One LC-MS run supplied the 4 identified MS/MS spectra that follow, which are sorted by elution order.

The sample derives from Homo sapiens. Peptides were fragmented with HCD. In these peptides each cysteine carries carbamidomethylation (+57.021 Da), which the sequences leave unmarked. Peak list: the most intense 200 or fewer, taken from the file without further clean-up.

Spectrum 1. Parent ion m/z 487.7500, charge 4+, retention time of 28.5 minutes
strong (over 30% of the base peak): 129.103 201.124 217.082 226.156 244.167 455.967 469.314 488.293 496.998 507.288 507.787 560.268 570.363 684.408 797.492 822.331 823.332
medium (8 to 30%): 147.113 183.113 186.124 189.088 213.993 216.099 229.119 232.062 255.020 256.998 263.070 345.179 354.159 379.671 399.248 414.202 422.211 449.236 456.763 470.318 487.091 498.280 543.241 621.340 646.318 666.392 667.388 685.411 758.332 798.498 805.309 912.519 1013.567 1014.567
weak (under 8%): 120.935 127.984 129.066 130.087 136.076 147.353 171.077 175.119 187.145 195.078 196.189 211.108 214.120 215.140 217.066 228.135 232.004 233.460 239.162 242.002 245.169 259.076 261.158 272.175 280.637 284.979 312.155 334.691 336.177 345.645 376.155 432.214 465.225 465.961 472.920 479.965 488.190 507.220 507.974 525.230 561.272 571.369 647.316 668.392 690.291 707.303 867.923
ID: KSESQM[Oxidation]DITDINTPKPK, probability 99%
Peak labels: 129.103 is y1-H2O | 130.087 is y1-NH3 | 147.113 is y1 | 187.145 is internal IT-CO | 189.088 is internal SE-CO | 201.124 is internal DI-CO | 215.140 is internal IT | 216.099 is internal SQ | 217.082 is internal SE | 226.156 is y2-H2O | 228.135 is internal IN | 229.119 is internal DI | 244.167 is y2 | 245.169 is y2 iso1 | 263.070 is internal M[Oxidation]D | 280.637 is b5 2+ | 345.179 is b3 | 345.645 is b6-NH3 2+ | 354.159 is b6 2+ | 376.155 is internal M[Oxidation]DI | 399.248 is y7 2+ | 414.202 is b4-H2O | 432.214 is b4 | 456.763 is y8 2+ | 469.314 is y4 | 470.318 is y4 iso1 | 498.280 is y9-H2O 2+ | 507.288 is y9 2+ | 507.787 is y9 2+ iso1 | 543.241 is b5-NH3 | 560.268 is b5 | 561.272 is b5 iso1 | 570.363 is y5 | 571.369 is y5 iso1 | 621.340 is y11 2+ | 666.392 is y6-H2O | 667.388 is y6-NH3 | 668.392 is y6-NH3 iso1 | 684.408 is y6 | 685.411 is y6 iso1 | 707.303 is b6 | 758.332 is b7-CH4SO | 797.492 is y7 | 798.498 is y7 iso1 | 805.309 is b7-NH3 | 822.331 is b7 | 823.332 is b7 iso1 | 912.519 is y8 | 1013.567 is y9 | 1014.567 is y9 iso1

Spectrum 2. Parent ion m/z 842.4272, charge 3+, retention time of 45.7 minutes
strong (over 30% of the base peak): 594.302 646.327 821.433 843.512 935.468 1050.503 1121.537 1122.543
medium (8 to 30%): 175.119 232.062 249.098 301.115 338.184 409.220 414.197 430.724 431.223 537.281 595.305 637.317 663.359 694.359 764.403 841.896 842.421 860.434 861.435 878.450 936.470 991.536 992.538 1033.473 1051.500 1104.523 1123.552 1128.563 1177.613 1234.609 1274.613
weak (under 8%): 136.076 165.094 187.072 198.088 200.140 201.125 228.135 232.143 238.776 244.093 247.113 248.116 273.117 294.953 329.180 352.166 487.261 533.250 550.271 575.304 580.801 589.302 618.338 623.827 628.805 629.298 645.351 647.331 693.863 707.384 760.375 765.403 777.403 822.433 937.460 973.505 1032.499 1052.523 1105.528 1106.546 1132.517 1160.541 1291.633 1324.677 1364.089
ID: QHLNGINTLGENIADNGGLGQAYR, probability 99%
Peak labels: 136.076 is imm. Y | 175.119 is y1 | 187.072 is internal GE | 200.140 is internal LN-CO | 228.135 is internal LN | 244.093 is internal EN | 249.098 is b2-NH3 | 301.115 is internal GEN | 329.180 is internal INT | 338.184 is y2 | 409.220 is y3 | 414.197 is internal LGEN | 430.724 is b8-H2O 2+ | 431.223 is b8-H2O 2+ iso1 | 487.261 is b9-H2O 2+ | 533.250 is b5-NH3 | 537.281 is y4 | 550.271 is b5 | 589.302 is b11 2+ | 594.302 is y5 | 595.305 is y5 iso1 | 637.317 is b12-H2O 2+ | 645.351 is b6-H2O | 646.327 is b12 2+ | 663.359 is b6 | 693.863 is b13-H2O 2+ | 694.359 is b13-NH3 2+ | 707.384 is y6 | 760.375 is b7-NH3 | 764.403 is y7 | 765.403 is y7 iso1 | 777.403 is b7 | 821.433 is y8 | 822.433 is y8 iso1 | 842.421 is parent 3+ | 860.434 is b8-H2O | 861.435 is b8-NH3 | 878.450 is b8 | 935.468 is y9 | 936.470 is y9 iso1 | 991.536 is b9 | 992.538 is b9 iso1 | 1032.499 is y10-H2O | 1033.473 is y10-NH3 | 1050.503 is y10 | 1051.500 is y10 iso1 | 1104.523 is y11-NH3 | 1105.528 is y11-NH3 iso1 | 1121.537 is y11 | 1122.543 is y11 iso1 | 1123.552 is y11 iso2 | 1177.613 is b11 | 1234.609 is y12 | 1274.613 is b12-NH3 | 1291.633 is b12

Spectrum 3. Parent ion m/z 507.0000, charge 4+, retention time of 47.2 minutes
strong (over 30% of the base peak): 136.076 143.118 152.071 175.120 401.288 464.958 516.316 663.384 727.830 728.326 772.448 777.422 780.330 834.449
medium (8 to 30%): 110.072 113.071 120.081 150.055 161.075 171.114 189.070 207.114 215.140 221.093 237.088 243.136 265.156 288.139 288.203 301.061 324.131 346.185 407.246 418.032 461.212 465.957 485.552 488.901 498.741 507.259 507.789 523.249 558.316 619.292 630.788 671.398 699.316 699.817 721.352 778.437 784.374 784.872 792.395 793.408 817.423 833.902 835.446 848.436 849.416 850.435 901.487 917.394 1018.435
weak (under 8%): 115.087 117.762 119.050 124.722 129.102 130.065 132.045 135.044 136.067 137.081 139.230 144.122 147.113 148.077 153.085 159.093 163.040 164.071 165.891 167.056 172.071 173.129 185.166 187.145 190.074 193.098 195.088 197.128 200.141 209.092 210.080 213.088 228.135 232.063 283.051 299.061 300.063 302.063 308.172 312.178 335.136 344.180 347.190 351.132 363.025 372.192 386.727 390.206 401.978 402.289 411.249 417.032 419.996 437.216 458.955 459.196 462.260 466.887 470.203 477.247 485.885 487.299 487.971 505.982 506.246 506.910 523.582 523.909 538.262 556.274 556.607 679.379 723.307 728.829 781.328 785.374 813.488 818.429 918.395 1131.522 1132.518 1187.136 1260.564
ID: GIGMVIGHEITHGFDDNGR, probability 99%
Peak labels: 110.072 is imm. H | 120.081 is imm. F | 143.118 is a2 | 144.122 is a2 iso1 | 171.114 is b2 | 175.120 is y1 | 200.141 is a3 | 228.135 is b3 | 288.139 is internal GMV | 308.172 is internal IGH | 324.131 is internal GHE | 344.180 is internal EIT | 346.185 is y3 | 347.190 is y3 iso1 | 437.216 is internal IGHE | 459.196 is y8 2+ | 461.212 is y4 | 485.552 is y13 3+ | 485.885 is y13 3+ iso1 | 523.249 is y14 3+ | 523.582 is y14 3+ iso1 | 556.274 is y15 3+ | 556.607 is y15 3+ iso1 | 630.788 is y11 2+ | 699.316 is y12 2+ | 699.817 is y12 2+ iso1 | 723.307 is y6 | 727.830 is y13 2+ | 728.326 is y13 2+ iso1 | 728.829 is y13 2+ iso2 | 780.330 is y7 | 781.328 is y7 iso1 | 784.374 is y14 2+ | 784.872 is y14 2+ iso1 | 785.374 is y14 2+ iso2 | 833.902 is y15 2+ | 917.394 is y8 | 918.395 is y8 iso1 | 1018.435 is y9 | 1131.522 is y10 | 1132.518 is y10 iso1 | 1260.564 is y11

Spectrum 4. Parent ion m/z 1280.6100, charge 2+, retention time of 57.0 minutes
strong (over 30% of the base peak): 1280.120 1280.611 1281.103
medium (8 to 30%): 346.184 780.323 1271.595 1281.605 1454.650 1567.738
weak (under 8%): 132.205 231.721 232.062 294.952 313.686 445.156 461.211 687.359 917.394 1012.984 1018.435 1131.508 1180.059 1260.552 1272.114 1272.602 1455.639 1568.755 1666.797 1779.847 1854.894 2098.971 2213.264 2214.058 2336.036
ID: SLNYGGIGMVIGHEITHGFDDNGR via the M+1 peak, probability 85%
Peak labels: 346.184 is y3 | 461.211 is y4 | 687.359 is b7-H2O | 780.323 is y7 | 917.394 is y8 | 1012.984 is y19 2+ | 1018.435 is y9 | 1131.508 is y10 | 1180.059 is y22 2+ | 1260.552 is y11 | 1271.595 is parent-NH3 2+ | 1454.650 is y13 | 1567.738 is y14 | 1666.797 is y15 | 1779.847 is y16-H2O | 1854.894 is y17 | 2098.971 is b20 | 2214.058 is b21